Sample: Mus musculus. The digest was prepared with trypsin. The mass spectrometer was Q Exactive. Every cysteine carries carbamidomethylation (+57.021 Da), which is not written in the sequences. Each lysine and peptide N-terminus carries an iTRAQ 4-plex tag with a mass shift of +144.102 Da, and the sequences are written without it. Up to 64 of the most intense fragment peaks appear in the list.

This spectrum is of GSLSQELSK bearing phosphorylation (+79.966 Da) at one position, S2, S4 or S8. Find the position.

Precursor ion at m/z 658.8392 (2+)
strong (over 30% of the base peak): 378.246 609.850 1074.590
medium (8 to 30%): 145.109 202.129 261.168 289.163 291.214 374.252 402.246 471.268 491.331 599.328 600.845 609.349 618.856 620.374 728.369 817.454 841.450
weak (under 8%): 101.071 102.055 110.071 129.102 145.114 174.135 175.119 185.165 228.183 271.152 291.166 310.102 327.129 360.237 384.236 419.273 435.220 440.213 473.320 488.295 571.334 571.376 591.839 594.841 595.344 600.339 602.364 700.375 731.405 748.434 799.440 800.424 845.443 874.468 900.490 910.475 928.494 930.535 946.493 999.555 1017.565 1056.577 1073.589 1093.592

The modification is assigned to S4: GSLS[Phospho]QELSK. S4, not S2, is consistent with b2 at 289.163 and b3 at 402.246. Take y2 at 378.246, y3 at 491.331 and y4 at 620.374: this evidence fits S4 and not S8.

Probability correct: 99%
Peak identities:
101.071: imm Q
102.055: imm E
145.109: intact tag
174.135: a1
202.129: b1
261.168: a2
271.152: b2-H2O
289.163: b2
291.214: y1
360.237: y2-H2O
374.252: a3
378.246: y2
384.236: b3-H2O
402.246: b3
471.268: b4-H3PO4
473.320: y3-H2O
491.331: y3
599.328: b5-H3PO4
602.364: y4-H2O
609.850: precursor-H3PO4++
620.374: y4
728.369: b6-H3PO4
731.405: y5-NH3
748.434: y5
817.454: y6-H3PO4
841.450: b7-H3PO4
930.535: y7-H3PO4
1017.565: y8-H3PO4